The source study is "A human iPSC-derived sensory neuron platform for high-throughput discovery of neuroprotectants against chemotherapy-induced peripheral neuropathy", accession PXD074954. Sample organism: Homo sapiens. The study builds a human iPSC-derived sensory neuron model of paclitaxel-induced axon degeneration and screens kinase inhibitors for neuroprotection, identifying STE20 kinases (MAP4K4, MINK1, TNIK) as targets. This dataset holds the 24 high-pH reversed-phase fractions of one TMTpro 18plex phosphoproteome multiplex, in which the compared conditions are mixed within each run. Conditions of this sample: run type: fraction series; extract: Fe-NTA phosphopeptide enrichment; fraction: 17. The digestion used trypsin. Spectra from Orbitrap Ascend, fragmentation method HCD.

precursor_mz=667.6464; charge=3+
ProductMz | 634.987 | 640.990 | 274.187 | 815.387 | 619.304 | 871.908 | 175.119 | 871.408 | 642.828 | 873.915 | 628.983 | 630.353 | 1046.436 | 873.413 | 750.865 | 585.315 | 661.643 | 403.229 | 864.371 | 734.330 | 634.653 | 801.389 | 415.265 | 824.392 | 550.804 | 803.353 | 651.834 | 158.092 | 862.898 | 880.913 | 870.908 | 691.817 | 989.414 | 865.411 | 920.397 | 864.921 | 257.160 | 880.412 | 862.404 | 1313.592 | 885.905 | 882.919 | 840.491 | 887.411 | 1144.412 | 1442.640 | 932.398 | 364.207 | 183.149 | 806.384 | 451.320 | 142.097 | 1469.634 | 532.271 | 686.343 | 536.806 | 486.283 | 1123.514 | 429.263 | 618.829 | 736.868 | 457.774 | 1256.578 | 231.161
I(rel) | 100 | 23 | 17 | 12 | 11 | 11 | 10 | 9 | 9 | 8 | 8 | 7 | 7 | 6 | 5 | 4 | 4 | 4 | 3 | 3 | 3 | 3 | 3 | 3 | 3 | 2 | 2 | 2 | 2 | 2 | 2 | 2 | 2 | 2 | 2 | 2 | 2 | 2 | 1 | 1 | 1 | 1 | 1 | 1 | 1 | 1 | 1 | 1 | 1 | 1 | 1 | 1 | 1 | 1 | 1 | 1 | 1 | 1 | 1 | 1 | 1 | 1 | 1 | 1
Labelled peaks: [(634.987, "precursor-98^3"), (274.187, "y2"), (815.387, "b13-98^2"), (619.304, "y5"), (175.119, "y1"), (642.828, "b10-98^2"), (630.353, "b3-17"), (1046.436, "y10-98"), (750.865, "b12-98^2"), (585.315, "b9-98^2"), (661.643, "precursor-18^3"), (403.229, "y3"), (864.371, "b13^2"), (734.330, "y6"), (550.804, "b8^2"), (803.353, "y7-98"), (158.092, "y1-17"), (691.817, "b10^2"), (989.414, "y9-98"), (864.921, "b14-98^2"), (257.160, "y2-17"), (1313.592, "y13-98"), (840.491, "b5-17"), (1144.412, "y10"), (1442.640, "y14-98"), (932.398, "y8-98"), (364.207, "b4-17^2"), (532.271, "y4"), (686.343, "b11-98^2"), (486.283, "b7^2"), (429.263, "b5^2"), (457.774, "b6^2"), (1256.578, "y12-98"), (231.161, "b1^2")]
ID: [TMTpro]-REGPIGGES[Phospho]DSEEVR (99%)
Molecular formula: C72[13C]7H131N22[15N]2O34P; Matched intensity: 68%; Cleavages seen: 11 of 14; From protein: Microtubule cross-linking factor 3 (MTCL3, Q5TF21); Taxon: Homo sapiens; Neutral mass: 1999.917 Da